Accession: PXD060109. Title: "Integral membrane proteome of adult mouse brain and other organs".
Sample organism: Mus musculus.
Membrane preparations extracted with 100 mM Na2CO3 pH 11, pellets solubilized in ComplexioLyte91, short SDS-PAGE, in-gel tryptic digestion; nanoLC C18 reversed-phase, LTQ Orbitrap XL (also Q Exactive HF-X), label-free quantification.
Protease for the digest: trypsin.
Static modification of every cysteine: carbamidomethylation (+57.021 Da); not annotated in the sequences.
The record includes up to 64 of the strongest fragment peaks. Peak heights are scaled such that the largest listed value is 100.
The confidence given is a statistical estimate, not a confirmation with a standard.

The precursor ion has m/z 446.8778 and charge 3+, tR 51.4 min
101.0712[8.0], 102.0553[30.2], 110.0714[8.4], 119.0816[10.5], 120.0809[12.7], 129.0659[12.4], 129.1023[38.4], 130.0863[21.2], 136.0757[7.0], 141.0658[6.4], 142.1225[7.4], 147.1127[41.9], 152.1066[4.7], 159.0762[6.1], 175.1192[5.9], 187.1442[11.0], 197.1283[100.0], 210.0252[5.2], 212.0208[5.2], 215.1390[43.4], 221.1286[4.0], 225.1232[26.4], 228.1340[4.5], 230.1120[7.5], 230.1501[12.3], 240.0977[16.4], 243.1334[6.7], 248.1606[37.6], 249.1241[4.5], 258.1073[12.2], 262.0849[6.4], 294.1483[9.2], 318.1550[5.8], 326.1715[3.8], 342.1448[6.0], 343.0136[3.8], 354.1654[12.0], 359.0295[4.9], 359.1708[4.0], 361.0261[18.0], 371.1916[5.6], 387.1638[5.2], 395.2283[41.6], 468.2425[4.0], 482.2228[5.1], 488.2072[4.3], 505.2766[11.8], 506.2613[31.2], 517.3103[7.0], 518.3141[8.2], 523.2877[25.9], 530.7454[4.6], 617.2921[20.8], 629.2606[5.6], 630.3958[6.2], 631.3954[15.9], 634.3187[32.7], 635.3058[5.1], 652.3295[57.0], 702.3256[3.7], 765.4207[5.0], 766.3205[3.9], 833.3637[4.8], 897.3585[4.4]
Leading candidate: LTGAVMHYGN(+0.98)M(+15.99)K - high
Modifications: deamidation on N10 and oxidation on M11; Chemical formula: C57H91N15O18S2; Monoisotopic mass: 1337.6108 Da; Precursor error: +0.6 ppm; Intensity explained: 36%; Residues the ladder does not order: L1-T2, G3-V5, Y8-N10
Matched peaks: 110.0714 -> imm(H), 129.1023 -> y1-18, 130.0863 -> y1-17, 136.0757 -> imm(Y), 147.1127 -> y1, 187.1442 -> a2, 197.1283 -> b2-18, 215.1390 -> b2, 228.1340 -> internal GAV, 230.1120 -> internal TGA, 230.1501 -> y2-64, 294.1483 -> y2, 629.2606 -> y5, 702.3256 -> y6-64, 766.3205 -> y6, 833.3637 -> y7-64, 897.3585 -> y7